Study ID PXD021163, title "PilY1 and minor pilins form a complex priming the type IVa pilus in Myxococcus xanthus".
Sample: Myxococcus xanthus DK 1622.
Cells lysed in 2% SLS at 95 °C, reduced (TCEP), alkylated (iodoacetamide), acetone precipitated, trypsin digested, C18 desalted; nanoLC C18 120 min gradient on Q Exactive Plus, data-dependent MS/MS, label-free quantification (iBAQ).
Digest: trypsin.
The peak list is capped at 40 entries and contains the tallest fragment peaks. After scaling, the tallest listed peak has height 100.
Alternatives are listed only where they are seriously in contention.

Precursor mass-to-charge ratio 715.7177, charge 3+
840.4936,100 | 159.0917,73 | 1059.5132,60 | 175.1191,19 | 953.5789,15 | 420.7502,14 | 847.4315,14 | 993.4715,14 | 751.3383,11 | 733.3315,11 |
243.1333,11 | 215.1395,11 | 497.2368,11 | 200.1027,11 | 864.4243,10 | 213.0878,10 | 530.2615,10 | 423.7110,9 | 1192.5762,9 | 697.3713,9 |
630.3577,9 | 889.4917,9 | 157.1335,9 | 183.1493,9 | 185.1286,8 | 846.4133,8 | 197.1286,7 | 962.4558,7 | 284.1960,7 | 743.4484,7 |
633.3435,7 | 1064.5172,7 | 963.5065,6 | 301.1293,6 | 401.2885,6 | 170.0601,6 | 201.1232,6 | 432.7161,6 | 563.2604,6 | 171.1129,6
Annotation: 175.1191 y1; 197.1286 internal-TL-H2O; 200.1027 internal-AQ; 215.1395 internal-TL; 243.1333 internal-LE; 301.1293 b2; 401.2885 y3; 420.7502 y7++; 423.7110 b7-H2O++; 432.7161 b7++; 497.2368 b8++; 563.2604 b4; 630.3577 y5; 733.3315 b6-H2O; 743.4484 y6; 751.3383 b6; 840.4936 y7; 846.4133 b7-H2O; 864.4243 b7; 953.5789 y8; 993.4715 b8
Possible sequences:
1. HYVYSTLEAQLPLNDIIR	99%
PTMs: none; Chemical formula: C98H153N25O29; Calculated mass: 2144.1266 Da; Mass error: +2.2 ppm; Bond coverage: 11 of 17; Taxon: Myxococcus xanthus; Precursor neutral mass: 2144.131 Da; Order not fixed by the main ion series: H1-Y2, V3-Y4, S5-T6, A9-Q10, N14-D15